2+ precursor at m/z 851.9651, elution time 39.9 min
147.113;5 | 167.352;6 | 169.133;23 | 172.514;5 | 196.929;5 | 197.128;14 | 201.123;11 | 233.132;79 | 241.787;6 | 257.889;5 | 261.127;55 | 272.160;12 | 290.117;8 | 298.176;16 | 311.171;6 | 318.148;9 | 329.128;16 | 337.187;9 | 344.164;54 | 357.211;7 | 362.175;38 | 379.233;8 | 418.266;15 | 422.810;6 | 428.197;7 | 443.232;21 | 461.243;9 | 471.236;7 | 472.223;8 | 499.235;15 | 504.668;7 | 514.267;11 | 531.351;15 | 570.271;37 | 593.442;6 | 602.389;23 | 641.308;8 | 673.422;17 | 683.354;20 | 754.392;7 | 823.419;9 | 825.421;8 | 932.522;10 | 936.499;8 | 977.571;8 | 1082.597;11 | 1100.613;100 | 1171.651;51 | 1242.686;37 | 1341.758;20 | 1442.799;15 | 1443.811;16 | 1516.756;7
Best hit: M[Oxidation]ITVAAPAC[Carbamidomethyl]VAAIGTIK, firm, 99%
Modified residues: oxidation on M1 and carbamidomethylation on C9 | Monoisotopic mass: 1701.9157 Da | Error: -0.1 ppm | Explained intensity: 78% | Bonds covered: 11 of 16 | Source protein: Two component regulator three Y domain protein (Fjoh_0602, A5FMD2) | Observed mass: 1701.916 Da
Peak labels: 1100.613 y11 | 233.132 a2 | 261.127 b2 | 344.164 b3-H2O | 1171.651 y12 | 362.175 b3 | 570.271 internal PAC[Carbamidomethyl]VAA | 1242.686 y13 | 602.389 y6 | 443.232 b4-H2O | 1341.758 y14 | 673.422 y7 | 329.128 internal PAC[Carbamidomethyl] | 298.176 b3-CH4SO | 1443.811 y15 13C | 531.351 y5 | 418.266 y4 | 499.235 internal PAC[Carbamidomethyl]VA | 1442.799 y15 | 197.128 b2-CH4SO | 272.160 internal TVA | 201.123 internal TV | 1082.597 y11-H2O | 514.267 b5-H2O | 932.522 y9 | 461.243 b4 | 428.197 internal PAC[Carbamidomethyl]V | 311.171 internal AAPA | 147.113 y1

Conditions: The sample analysed here came from Flavobacterium johnsoniae UW101. The digest was prepared with trypsin. The mass spectrometer was Orbitrap Fusion Lumos.